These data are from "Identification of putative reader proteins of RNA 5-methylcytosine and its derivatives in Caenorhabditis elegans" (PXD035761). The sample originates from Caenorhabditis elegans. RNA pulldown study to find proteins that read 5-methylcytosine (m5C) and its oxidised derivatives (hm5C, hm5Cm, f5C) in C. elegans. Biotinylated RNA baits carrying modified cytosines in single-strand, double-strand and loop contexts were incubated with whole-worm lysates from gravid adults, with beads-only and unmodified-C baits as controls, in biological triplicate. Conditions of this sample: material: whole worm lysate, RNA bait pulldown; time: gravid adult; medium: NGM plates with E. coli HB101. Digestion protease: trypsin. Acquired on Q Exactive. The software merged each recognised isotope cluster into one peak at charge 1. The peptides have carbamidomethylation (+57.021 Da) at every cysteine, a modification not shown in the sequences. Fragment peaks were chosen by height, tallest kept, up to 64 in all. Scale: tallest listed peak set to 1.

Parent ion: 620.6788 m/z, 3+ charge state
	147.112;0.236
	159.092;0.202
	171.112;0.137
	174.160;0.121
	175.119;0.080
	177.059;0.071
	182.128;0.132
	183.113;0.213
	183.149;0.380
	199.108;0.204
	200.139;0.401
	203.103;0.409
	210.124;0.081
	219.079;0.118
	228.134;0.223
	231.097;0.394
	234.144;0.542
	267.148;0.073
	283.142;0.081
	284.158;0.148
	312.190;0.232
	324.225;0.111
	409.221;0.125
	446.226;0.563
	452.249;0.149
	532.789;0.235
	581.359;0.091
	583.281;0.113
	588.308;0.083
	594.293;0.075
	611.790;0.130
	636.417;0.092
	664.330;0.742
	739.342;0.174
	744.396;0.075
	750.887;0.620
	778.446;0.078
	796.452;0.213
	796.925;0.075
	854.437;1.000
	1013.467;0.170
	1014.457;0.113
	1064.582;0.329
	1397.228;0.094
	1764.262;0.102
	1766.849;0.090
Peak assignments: 147.112 (y1); 171.112 (a2); 199.108 (b2); 234.144 (y2); 283.142 (y5-H2O++); 312.190 (b3); 324.225 (int. PLL); 409.221 (int. SLAH); 446.226 (y4); 532.789 (y10++); 581.359 (b6); 583.281 (y5); 588.308 (y11-NH3++); 778.446 (b8-H2O); 796.452 (b8); 854.437 (y8); 1064.582 (y10)
Likeliest peptide: TPLLGVSQPISLAHPDSK
Match probability: 0.99
Modified residues: none
Chemical formula: C83H138N22O26
Precursor mass error: -0.4 ppm
Share of listed intensity explained: 43%
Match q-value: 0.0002
From protein: Poly(A) polymerase (pap-1, Q9U2P3)
Species: Caenorhabditis elegans